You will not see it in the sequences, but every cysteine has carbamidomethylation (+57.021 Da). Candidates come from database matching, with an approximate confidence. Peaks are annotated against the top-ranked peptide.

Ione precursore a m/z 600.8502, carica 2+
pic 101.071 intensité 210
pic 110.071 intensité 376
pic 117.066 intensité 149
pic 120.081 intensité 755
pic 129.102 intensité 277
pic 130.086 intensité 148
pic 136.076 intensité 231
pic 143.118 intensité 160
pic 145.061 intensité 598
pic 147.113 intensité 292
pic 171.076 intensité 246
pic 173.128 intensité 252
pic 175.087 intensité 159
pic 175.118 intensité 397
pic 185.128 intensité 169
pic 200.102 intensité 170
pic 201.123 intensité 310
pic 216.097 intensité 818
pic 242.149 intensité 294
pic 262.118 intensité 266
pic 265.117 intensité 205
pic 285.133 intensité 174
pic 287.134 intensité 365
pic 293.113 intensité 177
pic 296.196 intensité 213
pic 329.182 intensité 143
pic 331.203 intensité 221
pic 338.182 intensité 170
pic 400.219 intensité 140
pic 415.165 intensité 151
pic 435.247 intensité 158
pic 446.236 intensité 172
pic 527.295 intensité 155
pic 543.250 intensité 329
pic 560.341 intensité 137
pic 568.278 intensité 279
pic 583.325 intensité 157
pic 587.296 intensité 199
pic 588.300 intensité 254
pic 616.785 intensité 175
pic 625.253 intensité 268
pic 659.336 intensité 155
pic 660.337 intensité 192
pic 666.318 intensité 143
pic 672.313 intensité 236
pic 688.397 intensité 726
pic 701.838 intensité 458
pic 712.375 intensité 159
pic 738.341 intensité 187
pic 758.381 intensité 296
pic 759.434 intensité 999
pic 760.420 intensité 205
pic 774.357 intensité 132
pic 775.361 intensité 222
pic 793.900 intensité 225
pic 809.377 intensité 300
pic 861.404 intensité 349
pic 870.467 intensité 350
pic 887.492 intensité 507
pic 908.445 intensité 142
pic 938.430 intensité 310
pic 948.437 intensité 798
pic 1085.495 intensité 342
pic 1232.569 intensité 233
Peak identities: 147.113 is y1; 560.341 is y5; 688.397 is y7; 759.434 is y8; 887.492 is y9; 201.123 is b2; 129.102 is y1-H2O; 130.086 is y1-NH3; 870.467 is y9-NH3; 435.247 is y9-H2O++; 296.196 is b3-H2O; 173.128 is a2; 200.102 is AGA internal; 329.182 is SIQ internal; 101.071 is Imm-Q
Peptide call: LSIQAGATALQK
Probability: 0.99
Close rivals: none found
Mods: none; Explained intensity: 27%; Cleavages seen: 6 of 11; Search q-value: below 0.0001
Probably co-isolated: SGAALAVFHSTGAADDGVR [z=3] - 145.061 is b2; 175.118 is y1; 216.097 is b3; 287.134 is b4; 400.219 is b5; 446.236 is y4; 861.404 is y9; 948.437 is y10; 1085.495 is y11; 1232.569 is y12

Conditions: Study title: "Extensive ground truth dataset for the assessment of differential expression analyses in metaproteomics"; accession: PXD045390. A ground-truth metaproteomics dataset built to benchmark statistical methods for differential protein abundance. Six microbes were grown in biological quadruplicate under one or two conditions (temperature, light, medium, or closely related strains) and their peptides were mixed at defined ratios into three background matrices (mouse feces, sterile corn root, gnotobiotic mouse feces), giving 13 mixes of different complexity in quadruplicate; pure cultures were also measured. The protein sample was treated with trypsin for digestion. Instrument used: Orbitrap Exploris 480. Fragmentation used: HCD.